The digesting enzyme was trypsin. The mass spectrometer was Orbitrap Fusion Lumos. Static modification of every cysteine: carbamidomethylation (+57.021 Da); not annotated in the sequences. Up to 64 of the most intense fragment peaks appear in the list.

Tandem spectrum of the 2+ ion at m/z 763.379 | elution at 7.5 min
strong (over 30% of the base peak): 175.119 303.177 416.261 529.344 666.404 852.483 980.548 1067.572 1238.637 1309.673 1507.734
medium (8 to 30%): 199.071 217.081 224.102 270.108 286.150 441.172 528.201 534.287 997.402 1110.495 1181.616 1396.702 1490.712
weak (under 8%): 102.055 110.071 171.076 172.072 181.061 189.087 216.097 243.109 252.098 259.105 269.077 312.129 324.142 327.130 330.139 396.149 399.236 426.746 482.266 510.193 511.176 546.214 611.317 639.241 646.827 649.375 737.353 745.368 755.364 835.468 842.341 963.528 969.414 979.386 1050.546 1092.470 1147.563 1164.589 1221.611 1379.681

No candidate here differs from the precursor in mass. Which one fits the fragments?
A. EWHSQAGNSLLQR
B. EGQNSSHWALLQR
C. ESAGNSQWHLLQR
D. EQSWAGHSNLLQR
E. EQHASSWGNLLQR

Answer: C
Ion matches (b and y): 7 for A, 7 for B, 18 for C, 8 for D and 7 for E.

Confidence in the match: 0.99
Fragment ions:
| m/z | ion |
|---|---|
| 175.119 | y1 |
| 303.177 | y2 |
| 416.261 | y3 |
| 529.344 | y4 |
| 666.404 | y5 |
| 852.483 | y6 |
| 426.746 | y6^2+ |
| 980.548 | y7 |
| 1067.572 | y8 |
| 534.287 | y8^2+ |
| 1181.616 | y9 |
| 1238.637 | y10 |
| 1309.673 | y11 |
| 1396.702 | y12 |
| 217.081 | b2 |
| 546.214 | b6 |
| 997.402 | b9 |
| 1110.495 | b10 |
| 286.150 | y2-17 |
| 399.236 | y3-17 |
| 649.375 | y5-17 |
| 482.266 | y7-17^2+ |
| 1050.546 | y8-17 |
| 1164.589 | y9-17 |
| 1221.611 | y10-17 |
| 646.827 | y11-17^2+ |
| 1379.681 | y12-17 |
| 199.071 | b2-18 |
| 270.108 | b3-18 |
| 327.130 | b4-18 |
| 441.172 | b5-18 |
| 528.201 | b6-18 |
| 842.341 | b8-18 |
| 102.055 | a1 |
| 189.087 | a2 |
| 969.414 | a9 |
| 172.072 | int GN |
| 216.097 | int SQ |
| 243.109 | int AGN |
| 259.105 | int GNS |
| 312.129 | int NSQ-18 |
| 324.142 | int WH |
| 330.139 | int NSQ |
| 110.071 | Imm-H |